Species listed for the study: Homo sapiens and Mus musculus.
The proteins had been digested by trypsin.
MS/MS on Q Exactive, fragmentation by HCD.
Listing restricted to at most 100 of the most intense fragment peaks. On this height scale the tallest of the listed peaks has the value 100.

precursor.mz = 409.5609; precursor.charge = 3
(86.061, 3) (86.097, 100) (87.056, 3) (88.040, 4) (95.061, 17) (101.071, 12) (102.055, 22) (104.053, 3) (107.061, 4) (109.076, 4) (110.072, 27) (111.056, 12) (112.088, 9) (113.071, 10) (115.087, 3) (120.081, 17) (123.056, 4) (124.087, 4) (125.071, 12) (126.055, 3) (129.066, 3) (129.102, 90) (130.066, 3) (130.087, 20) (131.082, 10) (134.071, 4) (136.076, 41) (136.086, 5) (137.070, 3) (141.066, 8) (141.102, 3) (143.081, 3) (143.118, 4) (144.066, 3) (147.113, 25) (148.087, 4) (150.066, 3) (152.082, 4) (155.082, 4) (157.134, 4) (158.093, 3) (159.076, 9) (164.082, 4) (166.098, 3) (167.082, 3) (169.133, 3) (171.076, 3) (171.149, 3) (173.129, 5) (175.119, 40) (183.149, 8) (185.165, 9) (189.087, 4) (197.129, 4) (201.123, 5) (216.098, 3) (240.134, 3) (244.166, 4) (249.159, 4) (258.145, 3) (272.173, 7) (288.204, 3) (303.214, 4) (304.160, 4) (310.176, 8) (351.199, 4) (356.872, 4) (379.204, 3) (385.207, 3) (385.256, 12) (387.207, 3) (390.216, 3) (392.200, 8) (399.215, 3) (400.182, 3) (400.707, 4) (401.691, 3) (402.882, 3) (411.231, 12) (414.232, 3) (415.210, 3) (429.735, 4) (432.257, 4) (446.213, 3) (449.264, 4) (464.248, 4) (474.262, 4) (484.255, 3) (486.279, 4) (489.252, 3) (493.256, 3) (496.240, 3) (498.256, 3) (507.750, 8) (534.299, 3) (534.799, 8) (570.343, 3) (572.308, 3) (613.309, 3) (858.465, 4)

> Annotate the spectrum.
y1 at 175.119, y2 at 288.204, y3 at 385.256, y5 at 570.343, y7 at 858.465, y7++ at 429.735, y8++ at 486.279, y9++ at 534.799, y9+++ at 356.872, b2 at 159.076, b5++ at 249.159, y1-NH3 at 158.093, b2-H2O at 141.066, b4-H2O at 351.199, a2 at 131.082, imm. L/I at 86.097, imm. Q at 101.071, imm. R-NH3 at 112.088

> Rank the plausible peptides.
GTPIKC(cam)GQPIR
Chance of being right: 99%
Next best: none